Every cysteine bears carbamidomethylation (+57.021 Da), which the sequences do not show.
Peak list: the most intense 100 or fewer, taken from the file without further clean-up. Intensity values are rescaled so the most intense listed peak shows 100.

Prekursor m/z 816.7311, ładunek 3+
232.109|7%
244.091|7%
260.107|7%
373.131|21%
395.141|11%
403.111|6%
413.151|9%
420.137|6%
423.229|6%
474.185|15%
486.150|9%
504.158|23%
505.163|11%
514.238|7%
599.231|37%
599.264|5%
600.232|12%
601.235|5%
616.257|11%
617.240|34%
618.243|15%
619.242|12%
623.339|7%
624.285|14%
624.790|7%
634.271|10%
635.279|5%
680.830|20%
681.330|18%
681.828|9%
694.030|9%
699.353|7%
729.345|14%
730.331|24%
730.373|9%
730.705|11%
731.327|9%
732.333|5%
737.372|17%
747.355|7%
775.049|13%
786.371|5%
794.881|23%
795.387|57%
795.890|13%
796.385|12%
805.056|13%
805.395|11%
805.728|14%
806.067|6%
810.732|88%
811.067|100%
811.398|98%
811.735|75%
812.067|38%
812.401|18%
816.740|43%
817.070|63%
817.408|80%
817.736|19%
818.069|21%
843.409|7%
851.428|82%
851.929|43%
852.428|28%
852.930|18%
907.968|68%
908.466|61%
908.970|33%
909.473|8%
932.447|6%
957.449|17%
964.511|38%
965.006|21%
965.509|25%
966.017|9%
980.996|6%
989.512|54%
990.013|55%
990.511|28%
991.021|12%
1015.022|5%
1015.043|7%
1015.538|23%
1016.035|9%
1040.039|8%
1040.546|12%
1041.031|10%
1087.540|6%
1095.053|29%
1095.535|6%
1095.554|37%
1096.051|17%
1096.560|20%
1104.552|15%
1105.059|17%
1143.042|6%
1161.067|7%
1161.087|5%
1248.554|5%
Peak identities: no assignments
Top candidate: no confident match

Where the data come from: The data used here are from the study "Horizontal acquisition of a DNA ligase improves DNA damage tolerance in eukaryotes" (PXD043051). This sample is of Adineta vaga origin. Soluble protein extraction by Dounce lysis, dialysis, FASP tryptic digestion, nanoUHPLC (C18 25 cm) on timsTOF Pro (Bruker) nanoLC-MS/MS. Sample details: material: whole animal soluble protein extract. The peptides come from proteins digested with trypsin. Data were collected on timsTOF Pro.